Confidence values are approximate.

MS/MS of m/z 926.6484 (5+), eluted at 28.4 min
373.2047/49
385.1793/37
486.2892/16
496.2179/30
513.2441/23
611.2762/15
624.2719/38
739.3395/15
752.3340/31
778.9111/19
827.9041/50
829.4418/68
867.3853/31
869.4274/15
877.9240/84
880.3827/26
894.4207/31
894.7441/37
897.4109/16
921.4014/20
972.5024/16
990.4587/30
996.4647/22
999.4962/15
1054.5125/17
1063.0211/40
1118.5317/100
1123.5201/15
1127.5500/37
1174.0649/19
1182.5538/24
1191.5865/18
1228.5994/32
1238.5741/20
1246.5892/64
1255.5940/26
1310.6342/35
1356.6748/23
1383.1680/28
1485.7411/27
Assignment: STAILPEQQQQQQQQQQQQQQQQQQQQQQQQQQYHIR
Estimated confidence: 0.60
Other contenders: something else [0.40]
Observed mass: 4628.206 Da
Explained peaks:
373.2047/49 b4
385.1793/37 int QQQ
486.2892/16 b5
496.2179/30 ?
513.2441/23 int QQQQ
611.2762/15 int PEQQQ
624.2719/38 ?
739.3395/15 int PEQQQQ
752.3340/31 ?
778.9111/19 ?
827.9041/50 ?
829.4418/68 ?
867.3853/31 ?
869.4274/15 ?
877.9240/84 ?
880.3827/26 ?
894.4207/31 ?
894.7441/37 ?
897.4109/16 ?
921.4014/20 ?
972.5024/16 y7
990.4587/30 y15-17(2+)
996.4647/22 ?
999.4962/15 ?
1054.5125/17 y16-17(2+)
1063.0211/40 y16(2+)
1118.5317/100 y17-17(2+)
1123.5201/15 ?
1127.5500/37 ?
1174.0649/19 ?
1182.5538/24 y18-17(2+)
1191.5865/18 ?
1228.5994/32 y9
1238.5741/20 ?
1246.5892/64 y19-17(2+)
1255.5940/26 ?
1310.6342/35 y20-17(2+)
1356.6748/23 y10
1383.1680/28 y21(2+)
1485.7411/27 ?

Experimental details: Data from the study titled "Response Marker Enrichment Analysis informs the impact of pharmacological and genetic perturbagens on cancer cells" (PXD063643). Species of origin: Homo sapiens. Conditions of this sample: strain: HL-60; material: acute myeloid leukaemia cell line cells; health: acute myeloid leukaemia; treatment: cytarabine; dose: 2 µM; time: 2 h; extract: phosphopeptide enrichment (TiO2). Proteins were cut into peptides with trypsin. Spectra from Q Exactive.